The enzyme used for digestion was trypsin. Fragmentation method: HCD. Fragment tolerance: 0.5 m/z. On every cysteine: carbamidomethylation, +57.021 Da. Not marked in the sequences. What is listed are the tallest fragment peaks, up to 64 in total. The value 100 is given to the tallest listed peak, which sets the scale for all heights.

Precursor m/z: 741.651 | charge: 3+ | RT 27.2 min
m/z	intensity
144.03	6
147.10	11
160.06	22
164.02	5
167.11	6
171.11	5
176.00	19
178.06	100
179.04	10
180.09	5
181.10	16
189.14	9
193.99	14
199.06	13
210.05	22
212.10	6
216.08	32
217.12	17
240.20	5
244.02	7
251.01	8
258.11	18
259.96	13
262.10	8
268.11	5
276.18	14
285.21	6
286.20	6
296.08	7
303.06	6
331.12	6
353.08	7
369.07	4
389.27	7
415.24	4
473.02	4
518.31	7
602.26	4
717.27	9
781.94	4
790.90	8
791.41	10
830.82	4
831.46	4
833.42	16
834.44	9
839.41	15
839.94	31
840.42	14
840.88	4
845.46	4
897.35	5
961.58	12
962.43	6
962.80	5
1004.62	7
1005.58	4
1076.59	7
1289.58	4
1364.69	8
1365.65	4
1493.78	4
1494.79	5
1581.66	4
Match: SQSENPSECQDKGEEELEK (very strong)
Elemental formula: C87H139N25O41S
Calculated mass: 2221.9281 Da
Observed mass: 2221.931 Da
Order not shown by the fragments: S1-Q2, E4-N5, C9-Q10, G13-E15
Ion assignments:
mz,ion
147.10,y1
199.06,b2-NH3
216.08,b2
258.11,y2-H2O
259.96,y4++
276.18,y2
285.21,b3-H2O
286.20,b3-NH3
303.06,b3
389.27,y3
415.24,b4-NH3
518.31,y4
781.94,y13-H2O++
790.90,y13++
833.42,y7
834.44,y7 iso1
839.41,y14++
961.58,y8
962.43,y8 iso1
1004.62,y17++
1076.59,y9
1364.69,y11
1365.65,y11 iso1
1493.78,y12
1494.79,y12 iso1